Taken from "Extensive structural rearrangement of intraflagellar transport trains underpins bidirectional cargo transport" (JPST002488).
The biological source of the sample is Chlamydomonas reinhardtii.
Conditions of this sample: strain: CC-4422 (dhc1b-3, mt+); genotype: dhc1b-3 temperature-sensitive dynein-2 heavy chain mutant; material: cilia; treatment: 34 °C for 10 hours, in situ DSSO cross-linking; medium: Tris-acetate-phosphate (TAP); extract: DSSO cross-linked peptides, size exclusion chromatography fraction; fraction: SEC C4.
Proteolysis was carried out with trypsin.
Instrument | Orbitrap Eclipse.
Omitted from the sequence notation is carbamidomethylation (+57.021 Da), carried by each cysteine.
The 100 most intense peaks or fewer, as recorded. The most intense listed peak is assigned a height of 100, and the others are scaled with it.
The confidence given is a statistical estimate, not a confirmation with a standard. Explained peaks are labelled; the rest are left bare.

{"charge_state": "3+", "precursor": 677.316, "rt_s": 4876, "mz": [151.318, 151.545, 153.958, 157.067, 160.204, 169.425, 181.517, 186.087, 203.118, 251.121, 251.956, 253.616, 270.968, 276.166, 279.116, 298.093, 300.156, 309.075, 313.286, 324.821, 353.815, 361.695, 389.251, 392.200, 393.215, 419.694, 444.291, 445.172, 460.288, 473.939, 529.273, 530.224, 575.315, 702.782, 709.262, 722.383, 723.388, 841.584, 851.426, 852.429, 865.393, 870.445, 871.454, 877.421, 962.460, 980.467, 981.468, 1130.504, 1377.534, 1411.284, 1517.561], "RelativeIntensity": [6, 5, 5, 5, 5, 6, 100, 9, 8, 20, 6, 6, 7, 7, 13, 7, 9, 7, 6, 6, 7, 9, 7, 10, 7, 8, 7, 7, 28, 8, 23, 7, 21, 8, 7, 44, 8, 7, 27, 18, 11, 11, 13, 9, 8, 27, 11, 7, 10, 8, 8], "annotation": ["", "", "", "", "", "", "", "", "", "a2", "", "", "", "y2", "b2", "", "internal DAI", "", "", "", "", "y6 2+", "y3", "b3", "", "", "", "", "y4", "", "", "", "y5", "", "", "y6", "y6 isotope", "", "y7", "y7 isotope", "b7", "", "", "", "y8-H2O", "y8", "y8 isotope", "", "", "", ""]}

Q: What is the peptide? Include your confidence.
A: {"FMLWDTAGQEEFDAITR": "secure"}

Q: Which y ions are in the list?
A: y2, y3, y4, y5, y6, y7 and y8.

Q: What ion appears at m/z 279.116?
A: The signal at m/z 279.116 corresponds to b2, namely the first 2 residues (FM), charge 1+.